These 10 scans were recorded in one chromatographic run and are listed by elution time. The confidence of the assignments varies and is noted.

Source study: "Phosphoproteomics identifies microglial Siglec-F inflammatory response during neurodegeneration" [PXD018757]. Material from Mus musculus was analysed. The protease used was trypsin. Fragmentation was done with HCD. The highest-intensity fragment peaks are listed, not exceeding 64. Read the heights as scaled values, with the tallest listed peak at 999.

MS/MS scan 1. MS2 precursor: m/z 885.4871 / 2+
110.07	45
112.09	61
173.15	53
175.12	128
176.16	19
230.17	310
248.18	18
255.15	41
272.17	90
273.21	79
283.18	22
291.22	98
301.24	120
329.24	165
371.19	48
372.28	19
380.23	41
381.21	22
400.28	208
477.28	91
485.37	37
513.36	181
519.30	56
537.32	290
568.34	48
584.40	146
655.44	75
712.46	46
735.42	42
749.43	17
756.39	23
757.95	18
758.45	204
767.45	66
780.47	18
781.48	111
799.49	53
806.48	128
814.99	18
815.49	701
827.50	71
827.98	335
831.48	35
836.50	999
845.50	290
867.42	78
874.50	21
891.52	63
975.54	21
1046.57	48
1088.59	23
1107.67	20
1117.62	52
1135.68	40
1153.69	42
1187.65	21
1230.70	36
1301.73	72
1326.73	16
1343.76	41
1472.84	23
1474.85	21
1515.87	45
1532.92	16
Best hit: (tmt)-VALAAGS(ph)PTRPPPAR
Assignment confidence: 0.95
PTMs: a TMT 6/10/11-plex tag on the N-terminus and phosphorylation on S7
Elemental formula: C72[13C]4H130N22[15N]O23P
Share of listed intensity explained: 49%
Bonds covered: 9 of 14
Organism: Mus musculus
Neutral mass: 1768.960 Da
Annotated peaks: 112.09 is imm R-NH3, 175.12 is y1, 230.17 is tag ion, 301.24 is a1, 329.24 is b1, 372.28 is a2, 400.28 is b2, 485.37 is a3, 513.36 is b3, 537.32 is y5, 568.34 is b10-H3PO4^2, 584.40 is b4, 655.44 is b5, 712.46 is b6, 781.48 is b7-H3PO4, 836.50 is precursor-H3PO4^2, 874.50 is y8-NH3, 891.52 is y8, 1088.59 is y11-H3PO4, 1135.68 is b10-H3PO4, 1343.76 is y14-H3PO4

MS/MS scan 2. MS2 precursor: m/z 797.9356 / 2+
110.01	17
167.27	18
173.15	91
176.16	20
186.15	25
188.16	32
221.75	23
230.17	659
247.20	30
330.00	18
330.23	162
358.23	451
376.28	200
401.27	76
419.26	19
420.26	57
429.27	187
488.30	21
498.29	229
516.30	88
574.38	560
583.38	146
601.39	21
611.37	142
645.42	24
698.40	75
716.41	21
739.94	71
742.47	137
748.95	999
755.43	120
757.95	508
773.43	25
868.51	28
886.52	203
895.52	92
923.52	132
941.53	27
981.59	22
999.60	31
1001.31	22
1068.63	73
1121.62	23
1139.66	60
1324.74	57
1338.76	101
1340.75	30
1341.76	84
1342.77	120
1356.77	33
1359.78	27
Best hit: (tmt)-QAS(ph)ISGPAPTK(tmt)
Assignment confidence: 0.95
PTMs: a TMT 6/10/11-plex tag on the N-terminus, phosphorylation on S3 and a TMT 6/10/11-plex tag on K11
Elemental formula: C61[13C]8H118N15[15N]2O23P
Share of listed intensity explained: 71%
Bonds covered: 8 of 10
Organism: Mus musculus
Neutral mass: 1593.857 Da
Annotated peaks: 230.17 is tag ion, 330.23 is a1, 358.23 is b1, 376.28 is y1, 401.27 is a2, 429.27 is b2, 498.29 is b3-H3PO4, 574.38 is y3, 611.37 is b4-H3PO4, 645.42 is y4, 698.40 is b5-H3PO4, 742.47 is y5, 748.95 is precursor-H3PO4^2, 755.43 is b6-H3PO4, 868.51 is y7-H2O, 886.52 is y7, 923.52 is b8-H3PO4, 981.59 is y8-H2O, 999.60 is y8, 1068.63 is y9-H3PO4, 1121.62 is b10-H3PO4, 1139.66 is y10-H3PO4

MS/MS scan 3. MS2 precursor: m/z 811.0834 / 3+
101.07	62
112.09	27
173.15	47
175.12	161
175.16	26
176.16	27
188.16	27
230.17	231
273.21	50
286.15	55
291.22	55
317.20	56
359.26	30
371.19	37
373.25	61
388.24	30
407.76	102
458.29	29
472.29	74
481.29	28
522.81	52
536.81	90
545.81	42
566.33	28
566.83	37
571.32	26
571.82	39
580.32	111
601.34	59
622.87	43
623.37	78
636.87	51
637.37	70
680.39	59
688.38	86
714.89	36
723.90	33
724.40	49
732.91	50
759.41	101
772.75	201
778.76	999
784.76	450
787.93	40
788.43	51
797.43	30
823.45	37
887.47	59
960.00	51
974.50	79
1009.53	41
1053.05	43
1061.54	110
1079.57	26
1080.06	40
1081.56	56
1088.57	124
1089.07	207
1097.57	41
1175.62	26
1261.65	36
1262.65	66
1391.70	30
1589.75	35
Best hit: (tmt)-SAK(tmt)S(ph)EESLSSQASGAGLQR
Assignment confidence: 0.98
PTMs: a TMT 6/10/11-plex tag on the N-terminus, a TMT 6/10/11-plex tag on K3 and phosphorylation on S4
Elemental formula: C91[13C]8H170N27[15N]2O39P
Share of listed intensity explained: 38%
Bonds covered: 11 of 18
Organism: Mus musculus
Neutral mass: 2430.228 Da
Annotated peaks: 101.07 is imm Q, 112.09 is imm R-NH3, 175.12 is y1, 230.17 is tag ion, 286.15 is y2-NH3, 317.20 is b1, 373.25 is b3^2, 388.24 is b2, 407.76 is b4-H3PO4^2, 472.29 is b5-H3PO4^2, 536.81 is b6-H3PO4^2, 580.32 is b7-H3PO4^2, 601.34 is y6, 636.87 is b8-H3PO4^2, 637.37 is b8-H3PO4^2 iso1, 680.39 is b9-H3PO4^2, 688.38 is y7, 723.90 is b10-H3PO4^2, 724.40 is b10-H3PO4^2 iso1, 759.41 is y8, 787.93 is b11-H3PO4^2, 788.43 is b11-H3PO4^2 iso1, 823.45 is b12-H3PO4^2, 887.47 is y9, 974.50 is y10, 1061.54 is y11, 1261.65 is y13

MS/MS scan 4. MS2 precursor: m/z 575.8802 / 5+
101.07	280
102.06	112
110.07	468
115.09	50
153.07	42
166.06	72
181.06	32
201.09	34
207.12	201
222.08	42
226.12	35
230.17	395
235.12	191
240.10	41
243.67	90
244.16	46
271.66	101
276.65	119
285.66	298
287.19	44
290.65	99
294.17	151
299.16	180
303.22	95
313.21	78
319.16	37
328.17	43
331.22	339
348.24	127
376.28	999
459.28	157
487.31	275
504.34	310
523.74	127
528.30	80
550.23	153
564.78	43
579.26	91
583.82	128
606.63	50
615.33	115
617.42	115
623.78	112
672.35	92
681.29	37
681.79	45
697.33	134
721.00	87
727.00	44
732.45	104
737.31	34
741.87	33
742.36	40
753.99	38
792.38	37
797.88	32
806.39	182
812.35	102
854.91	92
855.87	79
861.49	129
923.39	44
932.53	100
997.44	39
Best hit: (tmt)-TQS(ph)SGQDGRPQEEPHAEDLQK(tmt)
Assignment confidence: 0.80
Other contenders: (tmt)-TQSS(ph)GQDGRPQEEPHAEDLQK(tmt) (prob. 0.20)
These differ only in where the modification sits.
Organism: Mus musculus
Neutral mass: 2874.365 Da
Annotated peaks for the leading candidate: 101.07 is imm Q, 102.06 is imm E, 110.07 is imm H, 201.09 is int. AE, 207.12 is int. PH-CO, 226.12 is int. PQ, 230.17 is tag ion, 235.12 is int. PH, 244.16 is y2-NH3^2, 303.22 is a1, 331.22 is b1, 376.28 is y1, 459.28 is b2, 487.31 is y2-NH3, 504.34 is y2, 528.30 is b3-H3PO4, 550.23 is int. PHAED, 564.78 is b9-H3PO4^2, 583.82 is y8^2, 615.33 is b4-H3PO4, 617.42 is y3, 672.35 is b5-H3PO4, 732.45 is y4, 741.87 is b12-H3PO4^2, 806.39 is b13-H3PO4^2, 854.91 is b14-H3PO4^2, 861.49 is y5, 932.53 is y6

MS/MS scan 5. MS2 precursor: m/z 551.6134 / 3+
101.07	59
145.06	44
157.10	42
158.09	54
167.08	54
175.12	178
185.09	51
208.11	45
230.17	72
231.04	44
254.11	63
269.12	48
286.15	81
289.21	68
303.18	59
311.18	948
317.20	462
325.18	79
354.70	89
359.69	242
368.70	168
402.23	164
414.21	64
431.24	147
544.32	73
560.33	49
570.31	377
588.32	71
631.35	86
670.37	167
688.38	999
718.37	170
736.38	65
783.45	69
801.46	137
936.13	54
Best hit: (tmt)-SPSSPS(ph)LGSLQQR
Assignment confidence: 0.75
Other contenders: (tmt)-SPSS(ph)PSLGSLQQR (prob. 0.20); (tmt)-SPS(ph)SPSLGSLQQR (prob. 0.05)
These differ only in where the modification sits.
Organism: Mus musculus
Neutral mass: 1651.818 Da
Annotated peaks for the leading candidate: 101.07 is imm Q, 145.06 is int. GS, 157.10 is int. PS-CO, 158.09 is y1-NH3, 167.08 is int. PS-H2O, 175.12 is y1, 185.09 is int. PS, 230.17 is tag ion, 286.15 is y2-NH3, 289.21 is a1, 303.18 is y2, 317.20 is b1, 414.21 is y3-NH3, 431.24 is y3, 544.32 is y4, 560.33 is a4, 570.31 is b4-H2O, 588.32 is b4, 631.35 is y5, 670.37 is y6-H2O, 688.38 is y6, 783.45 is y7-H2O, 801.46 is y7

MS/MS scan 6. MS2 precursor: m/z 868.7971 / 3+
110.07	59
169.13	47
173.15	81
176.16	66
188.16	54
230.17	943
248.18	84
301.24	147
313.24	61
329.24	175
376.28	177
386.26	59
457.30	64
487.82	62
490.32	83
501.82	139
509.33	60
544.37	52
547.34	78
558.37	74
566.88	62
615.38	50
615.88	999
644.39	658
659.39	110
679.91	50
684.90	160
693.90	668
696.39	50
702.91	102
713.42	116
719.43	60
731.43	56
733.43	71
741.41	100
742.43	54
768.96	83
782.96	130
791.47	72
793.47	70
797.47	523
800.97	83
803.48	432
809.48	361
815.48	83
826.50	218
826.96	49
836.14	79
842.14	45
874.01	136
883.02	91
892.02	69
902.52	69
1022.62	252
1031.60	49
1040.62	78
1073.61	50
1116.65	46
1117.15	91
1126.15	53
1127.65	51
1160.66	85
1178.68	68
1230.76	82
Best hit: (tmt)-VGASTK(tmt)LDSS(ph)PVLS(ph)PGNK(tmt)
Assignment confidence: 0.95
PTMs: a TMT 6/10/11-plex tag on the N-terminus, a TMT 6/10/11-plex tag on K6, phosphorylation on S10, phosphorylation on S14 and a TMT 6/10/11-plex tag on K18
Elemental formula: C99[13C]12H191N24[15N]3O39P2
Share of listed intensity explained: 55%
Bonds covered: 11 of 17
Organism: Mus musculus
Neutral mass: 2603.369 Da
Annotated peaks: 230.17 is tag ion, 301.24 is a1, 329.24 is b1, 376.28 is y1, 386.26 is b2, 457.30 is b3, 490.32 is y2, 501.82 is b6^2, 547.34 is y3, 558.37 is b7^2, 615.88 is b8^2, 644.39 is y4, 659.39 is b9^2, 693.90 is b10-H3PO4^2, 713.42 is y5-H3PO4, 742.43 is b11-H3PO4^2, 826.50 is y6-H3PO4, 836.14 is precursor-H3PO4^3, 1022.62 is y8-H3PO4, 1230.76 is b8

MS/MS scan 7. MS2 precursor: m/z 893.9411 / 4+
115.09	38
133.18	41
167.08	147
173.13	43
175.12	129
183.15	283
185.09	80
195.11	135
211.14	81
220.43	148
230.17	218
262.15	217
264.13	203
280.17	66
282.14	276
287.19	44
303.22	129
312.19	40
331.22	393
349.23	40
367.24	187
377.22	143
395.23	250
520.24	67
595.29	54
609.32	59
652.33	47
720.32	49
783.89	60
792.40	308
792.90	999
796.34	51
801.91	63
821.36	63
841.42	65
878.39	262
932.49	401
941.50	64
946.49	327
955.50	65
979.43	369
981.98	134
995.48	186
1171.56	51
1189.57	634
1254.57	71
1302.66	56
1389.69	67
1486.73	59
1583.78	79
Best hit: (tmt)-TPAS(ph)SSETARPSNSPPLPPSLPLTGTAEEESR
Assignment confidence: 0.30
Other contenders: (tmt)-TPASSSETARPSNS(ph)PPLPPSLPLTGTAEEESR (prob. 0.20); (tmt)-TPASS(ph)SETARPSNSPPLPPSLPLTGTAEEESR (prob. 0.15); (tmt)-TPASSS(ph)ETARPSNSPPLPPSLPLTGTAEEESR (prob. 0.10); something else (prob. 0.25)
These differ only in where the modification sits.
Neutral mass: 3571.735 Da
Annotated peaks for the leading candidate: 167.08 is int. PS-H2O, 175.12 is y1, 183.15 is int. PL-CO, 185.09 is int. PS, 195.11 is int. PP, 211.14 is int. PL, 230.17 is tag ion, 262.15 is y2, 264.13 is int. SPP-H2O, 282.14 is int. SPP, 303.22 is a1, 312.19 is int. PLT, 331.22 is b1, 395.23 is int. SPPL, 520.24 is y4, 595.29 is y11^2, 720.32 is y6, 783.89 is y15-NH3^2, 792.40 is y15^2, 792.90 is b14-H3PO4^2, 821.36 is y7, 841.42 is b15-H3PO4^2, 878.39 is y8, 946.49 is b17-H3PO4^2, 979.43 is y9, 995.48 is b17^2, 1171.56 is y11-H2O, 1189.57 is y11, 1302.66 is y12, 1389.69 is y13, 1486.73 is y14

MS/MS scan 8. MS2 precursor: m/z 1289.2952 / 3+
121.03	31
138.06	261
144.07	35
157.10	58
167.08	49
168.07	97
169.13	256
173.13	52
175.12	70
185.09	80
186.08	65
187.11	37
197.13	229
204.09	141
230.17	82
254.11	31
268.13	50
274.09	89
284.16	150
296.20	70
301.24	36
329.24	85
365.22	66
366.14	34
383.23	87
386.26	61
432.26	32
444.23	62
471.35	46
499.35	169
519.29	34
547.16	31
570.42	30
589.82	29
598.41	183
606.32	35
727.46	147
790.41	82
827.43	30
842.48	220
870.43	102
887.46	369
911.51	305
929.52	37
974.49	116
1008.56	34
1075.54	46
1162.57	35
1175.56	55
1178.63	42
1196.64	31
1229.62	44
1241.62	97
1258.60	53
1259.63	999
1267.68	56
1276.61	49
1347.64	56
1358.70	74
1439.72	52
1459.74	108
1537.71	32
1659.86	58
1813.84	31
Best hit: (tmt)-VGLVEDS(ph)PSTAGDGDDSPVVSLTVPSTSPPSSSGLSR
Assignment confidence: 0.75
Other contenders: (tmt)-VGLVEDSPS(ph)TAGDGDDSPVVSLTVPSTSPPSSSGLSR (prob. 0.15); (tmt)-VGLVEDSPST(ph)AGDGDDSPVVSLTVPSTSPPSSSGLSR (prob. 0.05)
These differ only in where the modification sits.
Organism: Mus musculus
Neutral mass: 3864.864 Da
Annotated peaks for the leading candidate: 157.10 is int. PS-CO, 167.08 is int. PS-H2O, 169.13 is int. PV-CO, 175.12 is y1, 185.09 is int. PS, 187.11 is int. VS, 197.13 is int. PV, 230.17 is tag ion, 284.16 is int. SPV, 296.20 is int. PVV, 301.24 is a1, 329.24 is b1, 383.23 is int. SPVV, 386.26 is b2, 432.26 is y4, 444.23 is y9^2, 471.35 is a3, 499.35 is b3, 519.29 is y5, 570.42 is a4, 598.41 is b4, 606.32 is y6, 727.46 is b5, 790.41 is y8, 842.48 is b6, 870.43 is y9-NH3, 887.46 is y9, 911.51 is b7-H3PO4, 974.49 is y10, 1008.56 is b8-H3PO4, 1075.54 is y11, 1162.57 is y12, 1175.56 is b9-H2O, 1196.64 is b10-H3PO4, 1241.62 is y13-H2O, 1259.63 is y13, 1267.68 is b11-H3PO4, 1276.61 is b10-H2O, 1347.64 is b11-H2O, 1358.70 is y14, 1439.72 is b13-H3PO4, 1459.74 is y15, 1537.71 is b13, 1659.86 is y17, 1813.84 is b17-H3PO4

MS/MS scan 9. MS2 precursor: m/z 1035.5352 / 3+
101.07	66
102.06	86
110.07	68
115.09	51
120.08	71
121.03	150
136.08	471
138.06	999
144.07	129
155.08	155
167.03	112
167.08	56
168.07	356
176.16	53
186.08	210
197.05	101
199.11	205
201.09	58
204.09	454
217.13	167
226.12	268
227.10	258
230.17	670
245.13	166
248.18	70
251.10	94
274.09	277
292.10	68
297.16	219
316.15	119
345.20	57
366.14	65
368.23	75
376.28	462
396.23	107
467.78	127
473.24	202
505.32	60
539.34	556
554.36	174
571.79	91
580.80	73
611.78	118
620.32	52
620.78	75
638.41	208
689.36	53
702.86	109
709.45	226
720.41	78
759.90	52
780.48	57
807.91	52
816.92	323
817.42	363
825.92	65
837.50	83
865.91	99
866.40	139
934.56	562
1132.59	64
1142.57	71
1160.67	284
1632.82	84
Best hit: (tmt)-RVSGGSGSSSS(ph)PFLDLTPEPGAAVYK(tmt)
Assignment confidence: 0.50
Other contenders: (tmt)-RVSGGSGSSS(ph)SPFLDLTPEPGAAVYK(tmt) (prob. 0.10); (tmt)-RVSGGSGSS(ph)SSPFLDLTPEPGAAVYK(tmt) (prob. 0.10); (tmt)-RVSGGSGS(ph)SSSPFLDLTPEPGAAVYK(tmt) (prob. 0.10); something else (prob. 0.20)
These differ only in where the modification sits.
Neutral mass: 3103.584 Da
Annotated peaks for the leading candidate: 102.06 is imm E, 120.08 is imm F, 136.08 is imm Y, 226.12 is int. PGA, 230.17 is tag ion, 297.16 is int. PGAA, 376.28 is y1, 396.23 is int. PGAAV, 467.78 is y7^2, 473.24 is int. PFLD, 539.34 is y2, 554.36 is b3-H2O, 580.80 is b11-H3PO4^2, 620.78 is b11-H2O^2, 638.41 is y3, 702.86 is b13-H3PO4^2, 709.45 is y4, 780.48 is y5, 816.92 is b15-H3PO4^2, 817.42 is b15-H3PO4^2 iso1, 837.50 is y6, 865.91 is b15^2, 866.40 is b15^2 iso1, 934.56 is y7, 1632.82 is b15-H3PO4

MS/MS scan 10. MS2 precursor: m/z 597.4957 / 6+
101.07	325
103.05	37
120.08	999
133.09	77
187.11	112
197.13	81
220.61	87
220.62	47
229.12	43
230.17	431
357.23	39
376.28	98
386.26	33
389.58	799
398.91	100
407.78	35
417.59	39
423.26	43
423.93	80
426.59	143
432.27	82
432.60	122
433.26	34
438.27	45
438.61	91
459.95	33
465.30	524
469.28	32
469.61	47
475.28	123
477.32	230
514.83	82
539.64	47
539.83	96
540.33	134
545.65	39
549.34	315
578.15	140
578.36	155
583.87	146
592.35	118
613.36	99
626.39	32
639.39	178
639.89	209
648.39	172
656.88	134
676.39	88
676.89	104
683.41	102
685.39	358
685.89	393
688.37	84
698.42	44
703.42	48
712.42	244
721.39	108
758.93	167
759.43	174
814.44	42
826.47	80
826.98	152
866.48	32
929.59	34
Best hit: (tmt)-K(tmt)LGGDVS(ph)PTQIDVSQFGSFK(tmt)EDTK(tmt)
Assignment confidence: 0.98
PTMs: a TMT 6/10/11-plex tag on the N-terminus, a TMT 6/10/11-plex tag on K1, phosphorylation on S7, a TMT 6/10/11-plex tag on K20 and a TMT 6/10/11-plex tag on K24
Elemental formula: C145[13C]16H260N33[15N]4O51P
Share of listed intensity explained: 63%
Bonds covered: 13 of 23
Organism: Mus musculus
Neutral mass: 3578.931 Da
Annotated peaks: 101.07 is imm Q, 120.08 is imm F, 187.11 is int. VS, 229.12 is int. ID, 230.17 is tag ion, 376.28 is y1, 407.78 is b4^2, 465.30 is b5^2, 477.32 is y2, 514.83 is b6^2, 539.83 is y5^2, 549.34 is b7-H3PO4^2, 592.35 is y3, 613.36 is y6^2, 648.39 is b9-H3PO4^2, 656.88 is y7^2, 676.39 is y8-H2O^2, 676.89 is y8-NH3^2, 685.39 is y8^2, 685.89 is y8^2 iso1, 688.37 is b9-H2O^2, 712.42 is b10-H3PO4^2, 721.39 is y4, 758.93 is y9^2, 759.43 is y9^2 iso1, 814.44 is y10-NH3^2, 826.47 is b12-H3PO4^2, 826.98 is b12-H3PO4^2 iso1, 866.48 is y11^2, 929.59 is b5